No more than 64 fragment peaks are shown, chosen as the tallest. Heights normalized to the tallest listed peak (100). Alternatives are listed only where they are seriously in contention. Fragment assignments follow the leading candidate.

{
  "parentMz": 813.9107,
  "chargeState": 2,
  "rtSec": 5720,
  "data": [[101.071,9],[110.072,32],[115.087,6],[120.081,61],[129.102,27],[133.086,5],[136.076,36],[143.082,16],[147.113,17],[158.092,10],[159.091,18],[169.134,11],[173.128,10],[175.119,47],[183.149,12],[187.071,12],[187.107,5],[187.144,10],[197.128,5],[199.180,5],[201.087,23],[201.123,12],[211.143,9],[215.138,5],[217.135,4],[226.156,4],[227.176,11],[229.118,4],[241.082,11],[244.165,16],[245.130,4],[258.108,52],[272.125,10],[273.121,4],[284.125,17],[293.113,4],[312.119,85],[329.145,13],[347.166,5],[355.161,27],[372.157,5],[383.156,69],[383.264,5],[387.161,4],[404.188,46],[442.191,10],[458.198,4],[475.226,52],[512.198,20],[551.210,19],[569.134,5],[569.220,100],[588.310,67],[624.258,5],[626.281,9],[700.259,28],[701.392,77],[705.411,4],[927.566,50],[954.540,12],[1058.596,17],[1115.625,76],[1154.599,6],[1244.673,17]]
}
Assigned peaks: 175.119 y1 +R, 347.166 y3 +GD, 404.188 y4 +G, 475.226 y5 +A, 588.310 y6 +L, 701.392 y7 +I, 927.566 y9 +LI, 1058.596 y10 +M, 1115.625 y11 +G, 1244.673 y12 +E, 241.082 b2 +[-17.0265]-QE, 312.119 b3 +A, 383.156 b4 +A, 512.198 b5 +E, 569.220 b6 +G, 700.259 b7 +M, 158.092 y1-NH3, 273.121 y2-NH3, 387.161 y4-NH3, 458.198 y5-NH3, 551.210 b6-H2O, 284.125 a3, 355.161 a4, 115.087 internal AA-CO, 143.082 internal AA, 187.071 internal EG, 199.180 internal LI-CO, 201.087 internal EA, 217.135 internal ML-CO, 227.176 internal LI, 245.130 internal ML, 258.108 internal AEG, 272.125 internal EAA, 329.145 internal AAEG, 101.071 imm(Q)
Best hit: [-17.0265]-QEAAEGMLIILAGGDR (firm, 99%)
Modified residues: cyclisation to pyroglutamate on the N-terminus
Elemental formula: C69H115N19O24S
Monoisotopic mass: 1625.8083 Da
Precursor mass error: -0.9 ppm
Matched intensity: 74%
Backbone bonds with an ion: 12 of 15
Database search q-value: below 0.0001
Taxon: Drosophila melanogaster
Order taken from the database: Q1-E2, G14-D15

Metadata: The sample material stems from Drosophila melanogaster. Proteolysis: trypsin. Spectra from Q Exactive, fragmentation method HCD.